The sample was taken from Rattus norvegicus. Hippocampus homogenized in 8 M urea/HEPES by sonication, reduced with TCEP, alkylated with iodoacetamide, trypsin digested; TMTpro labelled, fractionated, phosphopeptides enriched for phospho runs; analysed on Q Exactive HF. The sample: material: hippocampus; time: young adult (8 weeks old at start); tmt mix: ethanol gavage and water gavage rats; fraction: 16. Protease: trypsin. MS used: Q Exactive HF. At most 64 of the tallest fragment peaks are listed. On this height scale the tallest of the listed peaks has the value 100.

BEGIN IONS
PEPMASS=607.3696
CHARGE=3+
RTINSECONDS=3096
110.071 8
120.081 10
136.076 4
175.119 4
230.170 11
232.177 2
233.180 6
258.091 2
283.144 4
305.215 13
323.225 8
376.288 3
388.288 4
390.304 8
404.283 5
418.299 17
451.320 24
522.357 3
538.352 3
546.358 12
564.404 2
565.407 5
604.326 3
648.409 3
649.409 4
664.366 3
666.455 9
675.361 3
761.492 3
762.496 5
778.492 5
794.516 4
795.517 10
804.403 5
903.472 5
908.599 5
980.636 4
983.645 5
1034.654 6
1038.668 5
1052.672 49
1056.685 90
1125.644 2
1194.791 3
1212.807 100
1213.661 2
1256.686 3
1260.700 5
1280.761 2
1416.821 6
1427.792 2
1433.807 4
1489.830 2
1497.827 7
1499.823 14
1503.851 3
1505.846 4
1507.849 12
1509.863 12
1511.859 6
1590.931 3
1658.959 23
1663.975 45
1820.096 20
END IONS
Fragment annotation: {"451.320": "y1", "1820.096": "p", "305.215": "intact tag", "1416.821": "y6", "404.283": "b1", "664.366": "b3", "376.288": "a1"}
Interpretation: [+304.2071]-VMEC[+57.0215]LK[+304.2071]K[+304.2071] (0.85); or something else (0.15)
Error: -0.6 ppm; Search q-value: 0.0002; Order taken from the database: M2-E3, C4-K6